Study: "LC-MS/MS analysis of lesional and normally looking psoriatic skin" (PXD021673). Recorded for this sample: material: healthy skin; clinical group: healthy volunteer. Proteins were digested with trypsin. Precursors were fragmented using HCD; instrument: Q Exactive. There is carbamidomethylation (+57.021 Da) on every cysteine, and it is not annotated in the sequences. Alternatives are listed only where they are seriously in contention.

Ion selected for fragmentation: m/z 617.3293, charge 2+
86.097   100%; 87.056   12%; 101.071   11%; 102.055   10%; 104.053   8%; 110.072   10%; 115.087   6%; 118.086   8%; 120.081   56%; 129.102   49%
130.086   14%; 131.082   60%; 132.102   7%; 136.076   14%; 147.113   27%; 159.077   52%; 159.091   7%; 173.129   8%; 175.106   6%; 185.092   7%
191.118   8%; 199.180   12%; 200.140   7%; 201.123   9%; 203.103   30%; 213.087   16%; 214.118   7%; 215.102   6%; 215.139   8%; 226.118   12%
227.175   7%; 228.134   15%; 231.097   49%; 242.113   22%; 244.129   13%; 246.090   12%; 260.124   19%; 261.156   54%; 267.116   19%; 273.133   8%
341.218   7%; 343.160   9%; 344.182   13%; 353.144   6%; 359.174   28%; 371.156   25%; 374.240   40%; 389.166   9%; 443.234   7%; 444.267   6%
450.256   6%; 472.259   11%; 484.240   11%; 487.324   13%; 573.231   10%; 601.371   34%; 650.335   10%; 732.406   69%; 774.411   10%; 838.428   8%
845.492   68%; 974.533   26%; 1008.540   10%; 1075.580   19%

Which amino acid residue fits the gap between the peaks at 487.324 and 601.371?
The separation is 114.047, consistent with asparagine (N) at residue mass 114.043.

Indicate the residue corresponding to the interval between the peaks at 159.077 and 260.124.
The peaks are 101.047 apart, matching threonine (T) with residue mass 101.048.

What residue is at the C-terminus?
The residue is lysine (K).

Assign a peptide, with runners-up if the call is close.
SATELMNILNK 0.99

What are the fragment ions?
L/I immonium 86.097
N immonium 87.056
E immonium 102.055
M immonium 104.053
y1-18 129.102
y1-17 130.086
a2 131.082
y1 147.113
b2 159.077
internal IL-28 199.180
internal NI-28 200.140
internal TE-28 203.103
internal TE-18 213.087
internal IL 227.175
internal NI 228.134
internal TE 231.097
b3-18 242.113
y2-17 244.129
internal MN 246.090
b3 260.124
y2 261.156
internal NIL 341.218
internal TEL 344.182
internal LMN 359.174
b4-18 371.156
y3 374.240
b4 389.166
internal LMNI 472.259
b5-18 484.240
y4 487.324
y5 601.371
y6 732.406
y7 845.492
y8 974.533
y9 1075.580

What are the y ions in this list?
y1, y2, y3, y4, y5, y6, y7, y8 and y9.